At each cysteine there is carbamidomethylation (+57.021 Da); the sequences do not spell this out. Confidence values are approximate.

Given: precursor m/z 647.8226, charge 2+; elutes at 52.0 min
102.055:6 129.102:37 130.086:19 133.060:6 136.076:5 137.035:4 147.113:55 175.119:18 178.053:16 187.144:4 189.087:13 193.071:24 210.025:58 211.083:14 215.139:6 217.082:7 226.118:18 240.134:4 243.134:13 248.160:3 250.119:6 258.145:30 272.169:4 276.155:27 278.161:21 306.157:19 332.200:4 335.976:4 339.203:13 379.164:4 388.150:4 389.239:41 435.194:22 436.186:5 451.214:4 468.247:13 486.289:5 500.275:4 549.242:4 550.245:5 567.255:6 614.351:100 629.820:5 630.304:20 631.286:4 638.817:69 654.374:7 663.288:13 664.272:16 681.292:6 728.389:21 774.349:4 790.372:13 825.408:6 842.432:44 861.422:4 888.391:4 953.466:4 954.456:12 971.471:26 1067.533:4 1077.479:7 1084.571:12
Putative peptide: GH(ox)LENNPQLEK
Posterior probability: 0.75
Fragment annotation: 102.055: imm E | 129.102: y1-H2O | 130.086: y1-NH3 | 147.113: y1 | 193.071: b2-H2O | 211.083: b2 | 215.139: int(LE-CO) | 226.118: int(PQ) | 243.134: int(LE) | 258.145: y2-H2O | 276.155: y2 | 306.157: b3-H2O | 339.203: int(PQL) | 389.239: y3 | 435.194: b4-H2O | 468.247: int(PQLE) | 500.275: y4-NH3 | 549.242: b5-H2O | 567.255: b5 | 614.351: y5 | 638.817: p-H2O^2 | 663.288: b6-H2O | 664.272: b6-NH3 | 681.292: b6 | 728.389: y6 | 825.408: y7-NH3 | 842.432: y7 | 888.391: b8-H2O | 953.466: y8-H2O | 954.456: y8-NH3 | 971.471: y8 | 1067.533: y9-NH3 | 1084.571: y9

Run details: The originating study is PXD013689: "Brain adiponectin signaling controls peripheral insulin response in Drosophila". Organism of origin: Drosophila melanogaster. Peptides were generated by digestion with trypsin. Acquisition was done on Q Exactive.